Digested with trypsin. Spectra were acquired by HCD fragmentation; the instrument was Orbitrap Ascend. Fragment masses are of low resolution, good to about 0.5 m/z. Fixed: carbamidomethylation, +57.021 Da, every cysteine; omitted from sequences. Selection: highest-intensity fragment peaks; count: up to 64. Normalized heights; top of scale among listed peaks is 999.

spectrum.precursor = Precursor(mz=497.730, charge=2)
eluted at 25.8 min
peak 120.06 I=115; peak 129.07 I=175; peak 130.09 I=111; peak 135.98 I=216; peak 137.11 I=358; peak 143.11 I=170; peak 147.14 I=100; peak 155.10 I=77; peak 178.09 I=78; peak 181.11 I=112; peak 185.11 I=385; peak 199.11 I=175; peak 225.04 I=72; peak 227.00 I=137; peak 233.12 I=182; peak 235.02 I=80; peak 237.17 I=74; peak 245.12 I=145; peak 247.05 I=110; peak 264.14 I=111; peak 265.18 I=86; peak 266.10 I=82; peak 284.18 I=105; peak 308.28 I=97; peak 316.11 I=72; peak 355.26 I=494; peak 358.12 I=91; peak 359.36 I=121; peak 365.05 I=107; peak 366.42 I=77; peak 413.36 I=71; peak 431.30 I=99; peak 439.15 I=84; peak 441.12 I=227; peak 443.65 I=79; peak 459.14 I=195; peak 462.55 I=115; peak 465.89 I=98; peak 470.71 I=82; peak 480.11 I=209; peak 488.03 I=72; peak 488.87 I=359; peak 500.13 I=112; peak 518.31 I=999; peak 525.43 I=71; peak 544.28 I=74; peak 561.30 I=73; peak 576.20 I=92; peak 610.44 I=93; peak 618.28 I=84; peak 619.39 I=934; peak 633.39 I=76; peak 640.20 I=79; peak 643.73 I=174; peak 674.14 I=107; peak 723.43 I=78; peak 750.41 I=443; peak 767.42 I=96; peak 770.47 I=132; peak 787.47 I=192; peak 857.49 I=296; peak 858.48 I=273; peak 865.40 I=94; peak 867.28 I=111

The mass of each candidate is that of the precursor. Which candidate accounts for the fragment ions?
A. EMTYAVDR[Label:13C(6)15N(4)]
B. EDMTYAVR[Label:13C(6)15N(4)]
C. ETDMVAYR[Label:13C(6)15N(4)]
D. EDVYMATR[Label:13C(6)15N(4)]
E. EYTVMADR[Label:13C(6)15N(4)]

Candidate B, EDMTYAVR[Label:13C(6)15N(4)]. b and y ion matches: 5 for A, 9 for B, 4 for C, 5 for D and 2 for E.

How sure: firm
Fragment assignments: 135.98 = Y immonium; 185.11 = y_1; 227.00 = b_2-H2O; 245.12 = b_2; 284.18 = y_2; 355.26 = y_3; 358.12 = b_3-H2O; 459.14 = b_4-H2O; 488.87 = precursor-H2O(2+); 518.31 = y_4; 619.39 = y_5; 640.20 = b_5; 750.41 = y_6; 865.40 = y_7